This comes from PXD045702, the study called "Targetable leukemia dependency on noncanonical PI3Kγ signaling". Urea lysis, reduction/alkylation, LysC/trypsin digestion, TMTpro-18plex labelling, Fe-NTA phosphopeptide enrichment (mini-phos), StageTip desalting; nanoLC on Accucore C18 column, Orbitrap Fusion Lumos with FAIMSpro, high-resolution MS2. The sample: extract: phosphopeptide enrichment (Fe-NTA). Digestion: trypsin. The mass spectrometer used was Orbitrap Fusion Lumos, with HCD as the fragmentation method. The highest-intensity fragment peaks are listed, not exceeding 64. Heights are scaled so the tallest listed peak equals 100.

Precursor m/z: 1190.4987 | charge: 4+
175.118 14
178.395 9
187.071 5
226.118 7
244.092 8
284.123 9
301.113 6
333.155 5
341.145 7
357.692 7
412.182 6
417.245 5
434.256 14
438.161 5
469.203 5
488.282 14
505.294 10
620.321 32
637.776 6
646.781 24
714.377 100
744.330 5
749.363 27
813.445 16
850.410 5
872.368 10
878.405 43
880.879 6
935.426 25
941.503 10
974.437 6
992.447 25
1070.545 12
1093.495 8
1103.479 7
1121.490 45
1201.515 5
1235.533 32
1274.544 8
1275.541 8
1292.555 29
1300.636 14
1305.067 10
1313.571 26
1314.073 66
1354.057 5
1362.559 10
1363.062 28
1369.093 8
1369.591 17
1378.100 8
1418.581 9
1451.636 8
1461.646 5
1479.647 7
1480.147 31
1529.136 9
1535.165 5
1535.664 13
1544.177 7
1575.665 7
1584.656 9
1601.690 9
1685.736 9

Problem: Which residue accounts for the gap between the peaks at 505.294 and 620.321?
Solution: Gap: 115.027 | Match: aspartate (D) | Residue mass: 115.027

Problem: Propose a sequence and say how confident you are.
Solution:
1. [+304.2071]-EADEEGGENGPADQGFQPQEEEEREDS[+79.9663]DTEEQVPEALER - 98%

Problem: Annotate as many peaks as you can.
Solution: 175.118 is y1, 187.071 is internal AD, 226.118 is internal QP, 244.092 is internal EN, 284.123 is internal PAD, 301.113 is internal GEN, 333.155 is internal QGF, 341.145 is internal GPAD, 357.692 is y6²⁺, 412.182 is internal PADQ, 417.245 is y3, 434.256 is b1, 469.203 is internal PADQG, 488.282 is y4, 505.294 is b2, 620.321 is b3, 714.377 is y6, 749.363 is b4, 813.445 is y7, 850.410 is a5, 878.405 is b5, 935.426 is b6, 941.503 is y8, 974.437 is b7-H2O, 992.447 is b7, 1070.545 is y9, 1093.495 is a8, 1103.479 is b8-H2O, 1121.490 is b8, 1235.533 is b9, 1274.544 is b10-H2O, 1275.541 is b10-H2O isotope, 1292.555 is b10, 1300.636 is y11, 1313.571 is y22-H3PO4²⁺, 1314.073 is y22-H3PO4²⁺ isotope, 1354.057 is y22-NH3²⁺, 1362.559 is y22²⁺, 1363.062 is y22²⁺ isotope, 1479.647 is y25-H3PO4²⁺, 1575.665 is b13

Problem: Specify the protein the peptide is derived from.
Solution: Midasin (MDN1, Q9NU22), residues 4989 to 5027.

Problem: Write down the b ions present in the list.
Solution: b1, b2, b3, b4, b5, b6, b7, b8, b9, b10 and b13.